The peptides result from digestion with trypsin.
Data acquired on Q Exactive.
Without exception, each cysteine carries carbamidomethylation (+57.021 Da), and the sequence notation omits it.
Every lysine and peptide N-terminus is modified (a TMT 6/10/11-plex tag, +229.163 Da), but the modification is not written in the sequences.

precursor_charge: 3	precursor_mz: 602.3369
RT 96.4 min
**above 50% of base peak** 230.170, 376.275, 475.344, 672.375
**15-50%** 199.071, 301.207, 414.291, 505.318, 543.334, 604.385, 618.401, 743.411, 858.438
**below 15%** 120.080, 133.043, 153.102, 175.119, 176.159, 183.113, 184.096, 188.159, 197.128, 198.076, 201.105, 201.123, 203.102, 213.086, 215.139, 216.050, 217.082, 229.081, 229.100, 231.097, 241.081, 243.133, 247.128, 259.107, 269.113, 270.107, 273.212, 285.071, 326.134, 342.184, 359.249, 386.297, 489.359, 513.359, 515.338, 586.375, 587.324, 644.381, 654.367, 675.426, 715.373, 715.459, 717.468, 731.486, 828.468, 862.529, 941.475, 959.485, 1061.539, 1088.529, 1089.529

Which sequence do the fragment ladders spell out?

Precursor at m/z 602.3369 and 3+, hence neutral mass 1803.989 Da.

The y ions, taken from the C-terminus, build up from water plus a proton (19.018):
y1 376.275: +357.257 = K(+229.16)
y2 475.344: +99.069 = V
y3 604.385: +129.041 = E
y4 717.468: +113.083 = L/I
Subtracting the last y ion from MH+: 1087.53 = a gap (residues unknown)

b series, N-terminal residue first, counted from a proton (1.007):
b1 301.207: +300.200 = A with the terminal +229.16
b2 414.291: +113.084 = L/I
b3 543.334: +129.043 = E
b4 672.375: +129.041 = E
b5 743.411: +71.036 = A
b6 858.438: +115.027 = a gap consistent with D
b7 959.485: +101.047 = T
b8 1088.529: +129.044 = E

What the steps support is ALEEA[gap 115.027]TELEVK; they leave the rest open. L = Leu or Ile.

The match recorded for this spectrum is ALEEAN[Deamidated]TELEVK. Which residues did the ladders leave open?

N[Deamidated] accounts for the 115.027 gap (calc. 115.027).
Whole peptide: calculated 1803.987 Da, measured 1803.989.

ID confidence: very strong
Assignments: y(1) +K = 376.275, y(2) +V = 475.344, y(3) +E = 604.385, y(4) +L = 717.468, b(1) +A = 301.207, b(2) +L = 414.291, b(3) +E = 543.334, b(4) +E = 672.375, b(5) +A = 743.411, b(6) +N[Deamidated] = 858.438, b(7) +T = 959.485, b(8) +E = 1088.529, y(1)-NH3 = 359.249, y(3)-H2O = 586.375, b(4)-H2O = 654.367, b(7)-H2O = 941.475, a(1) = 273.212, a(2) = 386.297, a(3) = 515.338, a(4) = 644.381, int N[Deamidated]T-H2O = 199.071, int TE-CO = 203.102, int TE-H2O = 213.086, int LE-CO = 215.139, int N[Deamidated]T = 217.082, int TE = 231.097, int LE = 243.133, cleaved tag = 230.170, b(8) M+1 = 1089.529